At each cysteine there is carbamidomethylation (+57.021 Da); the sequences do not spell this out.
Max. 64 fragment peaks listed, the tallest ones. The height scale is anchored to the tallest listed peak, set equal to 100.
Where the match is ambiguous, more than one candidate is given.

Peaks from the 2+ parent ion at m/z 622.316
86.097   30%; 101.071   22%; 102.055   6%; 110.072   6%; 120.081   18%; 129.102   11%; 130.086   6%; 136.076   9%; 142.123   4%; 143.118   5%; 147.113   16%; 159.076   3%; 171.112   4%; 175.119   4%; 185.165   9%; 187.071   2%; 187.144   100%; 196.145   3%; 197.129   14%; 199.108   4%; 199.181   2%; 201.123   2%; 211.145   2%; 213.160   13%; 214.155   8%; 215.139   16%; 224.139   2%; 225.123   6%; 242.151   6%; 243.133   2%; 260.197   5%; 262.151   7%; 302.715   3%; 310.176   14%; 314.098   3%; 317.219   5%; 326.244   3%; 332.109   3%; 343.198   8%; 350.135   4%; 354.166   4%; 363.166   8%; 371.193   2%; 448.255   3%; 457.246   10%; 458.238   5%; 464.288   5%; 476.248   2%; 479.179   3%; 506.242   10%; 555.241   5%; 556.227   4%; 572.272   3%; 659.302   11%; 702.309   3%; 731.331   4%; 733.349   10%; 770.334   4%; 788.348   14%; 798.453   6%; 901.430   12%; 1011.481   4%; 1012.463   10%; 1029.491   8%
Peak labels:
mz,ion
147.11,y1 +K
310.18,y2 +Y
457.25,y3 +F
572.27,y4 +D
659.30,y5 +S
788.35,y6 +E
901.43,y7 +I
1029.49,y8 +Q
215.14,b2 +TI
343.20,b3 +Q
129.10,y1-18
130.09,y1-17
555.24,y4-17
770.33,y6-18
1011.48,y8-18
1012.46,y8-17
506.24,y8-18^2
197.13,b2-18
187.14,a2
214.16,int. IQ-28
225.12,int. IE-18
242.15,int. IQ
243.13,int. IE
314.10,int. ESD-18
332.11,int. ESD
350.14,int. SDF
371.19,int. QIE
479.18,int. ESDF
86.10,imm(L/I)
101.07,imm(Q)
102.06,imm(E)
120.08,imm(F)
136.08,imm(Y)
Top hit: TIQIESDFYK, near certain
Molecular formula: C57H86N12O19 | Calculated mass: 1242.6132 Da | Bond coverage: 8 of 9 | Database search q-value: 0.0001 | Protein's organism: Caenorhabditis elegans | Observed mass: 1242.617 Da

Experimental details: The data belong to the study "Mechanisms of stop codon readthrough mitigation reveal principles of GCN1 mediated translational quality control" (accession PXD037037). Species in the dataset: Caenorhabditis elegans and Homo sapiens. The sample was digested using trypsin. Spectra from Q Exactive HF, fragmentation method HCD.